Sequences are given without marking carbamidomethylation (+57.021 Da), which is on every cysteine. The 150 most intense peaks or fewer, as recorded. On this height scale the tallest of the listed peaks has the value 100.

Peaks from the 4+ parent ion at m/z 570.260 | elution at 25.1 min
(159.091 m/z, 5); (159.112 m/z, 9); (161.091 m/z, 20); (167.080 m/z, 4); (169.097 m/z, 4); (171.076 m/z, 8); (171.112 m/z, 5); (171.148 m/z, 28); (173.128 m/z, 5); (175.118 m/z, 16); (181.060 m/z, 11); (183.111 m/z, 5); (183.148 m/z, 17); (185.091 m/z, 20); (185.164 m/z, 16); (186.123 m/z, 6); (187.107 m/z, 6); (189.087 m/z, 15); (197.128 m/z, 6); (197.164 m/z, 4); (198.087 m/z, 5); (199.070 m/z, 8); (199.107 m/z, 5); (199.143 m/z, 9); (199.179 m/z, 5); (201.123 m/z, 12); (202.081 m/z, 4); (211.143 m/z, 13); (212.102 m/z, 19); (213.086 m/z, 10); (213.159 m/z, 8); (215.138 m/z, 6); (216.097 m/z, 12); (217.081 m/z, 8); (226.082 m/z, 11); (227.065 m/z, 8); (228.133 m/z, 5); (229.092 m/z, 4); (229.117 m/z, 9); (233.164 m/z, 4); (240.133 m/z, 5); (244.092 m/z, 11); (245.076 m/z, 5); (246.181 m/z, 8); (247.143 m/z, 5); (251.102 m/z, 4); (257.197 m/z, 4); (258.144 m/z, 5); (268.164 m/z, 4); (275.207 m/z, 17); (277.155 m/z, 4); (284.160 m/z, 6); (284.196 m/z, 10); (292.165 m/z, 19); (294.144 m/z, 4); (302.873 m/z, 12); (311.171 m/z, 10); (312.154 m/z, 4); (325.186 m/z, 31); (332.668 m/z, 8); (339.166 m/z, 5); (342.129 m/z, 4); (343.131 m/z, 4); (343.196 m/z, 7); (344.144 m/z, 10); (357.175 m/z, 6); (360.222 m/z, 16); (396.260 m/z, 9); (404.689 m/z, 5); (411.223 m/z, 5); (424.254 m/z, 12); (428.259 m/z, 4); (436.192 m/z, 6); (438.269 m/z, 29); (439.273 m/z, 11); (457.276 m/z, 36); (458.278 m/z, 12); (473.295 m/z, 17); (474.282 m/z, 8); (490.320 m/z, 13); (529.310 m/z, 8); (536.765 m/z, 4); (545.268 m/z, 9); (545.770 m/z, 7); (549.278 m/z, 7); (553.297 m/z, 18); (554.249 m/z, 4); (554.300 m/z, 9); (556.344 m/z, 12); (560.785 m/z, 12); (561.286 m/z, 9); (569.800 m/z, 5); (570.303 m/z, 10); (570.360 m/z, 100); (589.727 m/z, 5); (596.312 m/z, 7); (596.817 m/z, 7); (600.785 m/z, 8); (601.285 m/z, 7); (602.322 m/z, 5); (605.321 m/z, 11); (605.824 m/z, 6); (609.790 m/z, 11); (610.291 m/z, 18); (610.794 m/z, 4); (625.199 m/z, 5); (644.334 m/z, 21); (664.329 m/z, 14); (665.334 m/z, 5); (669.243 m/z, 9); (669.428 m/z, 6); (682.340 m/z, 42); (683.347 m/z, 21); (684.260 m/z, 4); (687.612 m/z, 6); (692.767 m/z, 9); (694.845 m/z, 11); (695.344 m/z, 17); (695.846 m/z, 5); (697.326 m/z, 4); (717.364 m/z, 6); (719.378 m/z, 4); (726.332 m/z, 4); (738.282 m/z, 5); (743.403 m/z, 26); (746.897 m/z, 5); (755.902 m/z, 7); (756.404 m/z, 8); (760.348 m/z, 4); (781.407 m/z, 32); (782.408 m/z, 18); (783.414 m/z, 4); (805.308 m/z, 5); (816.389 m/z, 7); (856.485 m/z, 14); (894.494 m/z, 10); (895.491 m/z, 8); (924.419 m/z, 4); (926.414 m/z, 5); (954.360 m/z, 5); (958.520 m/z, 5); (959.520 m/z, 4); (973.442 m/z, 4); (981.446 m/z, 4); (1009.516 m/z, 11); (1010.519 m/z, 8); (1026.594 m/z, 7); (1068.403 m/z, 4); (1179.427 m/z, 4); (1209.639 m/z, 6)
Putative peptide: TSQNSELNNMQDLVEDYKK, carrying a sodium ion in place of a proton (+21.982 Da) at an undetermined site
Estimated confidence: 0.40
Alternatives: anything else (0.60)
Interpreted peaks: 161.091 (a2), 171.076 (b2-H2O), 189.087 (b2), 257.197 (y2-H2O), 275.207 (y2), 277.155 (y4++), 332.668 (y5-H2O++), 438.269 (y3), 439.273 (y3 isotope), 553.297 (y4), 554.300 (y4 isotope), 664.329 (y5-H2O), 665.334 (y5-H2O isotope), 682.340 (y5), 683.347 (y5 isotope), 697.326 (y17+++), 726.332 (y18+++), 760.348 (b7), 781.407 (y6), 782.408 (y6 isotope), 783.414 (y6 2nd isotope), 816.389 (y13++), 894.494 (y7), 895.491 (y7 isotope), 924.419 (y15++), 981.446 (y16++)

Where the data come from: This one is from Mus musculus. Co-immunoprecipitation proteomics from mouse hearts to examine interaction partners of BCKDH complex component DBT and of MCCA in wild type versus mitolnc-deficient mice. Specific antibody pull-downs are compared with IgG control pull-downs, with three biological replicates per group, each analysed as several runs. The protease here was trypsin. Which instrument and fragmentation? Q Exactive and HCD.